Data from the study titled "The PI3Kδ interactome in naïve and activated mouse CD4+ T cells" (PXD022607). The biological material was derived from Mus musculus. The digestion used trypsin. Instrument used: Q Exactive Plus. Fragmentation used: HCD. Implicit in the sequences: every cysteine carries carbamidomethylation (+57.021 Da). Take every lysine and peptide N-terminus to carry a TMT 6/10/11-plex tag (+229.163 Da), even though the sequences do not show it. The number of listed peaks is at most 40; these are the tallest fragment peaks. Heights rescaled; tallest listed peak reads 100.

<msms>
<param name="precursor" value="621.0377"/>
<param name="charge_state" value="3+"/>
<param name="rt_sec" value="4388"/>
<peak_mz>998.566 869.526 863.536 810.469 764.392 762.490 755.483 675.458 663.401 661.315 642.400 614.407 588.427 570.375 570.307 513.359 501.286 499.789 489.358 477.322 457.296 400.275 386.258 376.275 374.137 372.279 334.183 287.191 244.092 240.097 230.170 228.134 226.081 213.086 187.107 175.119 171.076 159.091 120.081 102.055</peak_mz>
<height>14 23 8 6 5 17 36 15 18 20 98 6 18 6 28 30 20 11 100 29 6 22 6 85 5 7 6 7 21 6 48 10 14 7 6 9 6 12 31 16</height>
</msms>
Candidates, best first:
#1 GILEINETSSVLK - high
Formula: C77[13C]8H147N17[15N]2O26; Monoisotopic mass: 1860.0974 Da; Mass error: -3.3 ppm; Bonds covered: 12 of 12; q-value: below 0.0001; Organism: Mus musculus
Peak annotations:
376.275 y1
489.358 y2
588.427 y3
675.458 y4
762.490 y5
863.536 y6
287.191 b1
400.275 b2
513.359 b3
642.400 b4
755.483 b5
869.526 b6
998.566 b7
372.279 a2
614.407 a4
187.107 int. SV
226.081 int. NE-H2O
228.134 int. IN
244.092 int. NE
102.055 E immonium
230.170 cleaved tag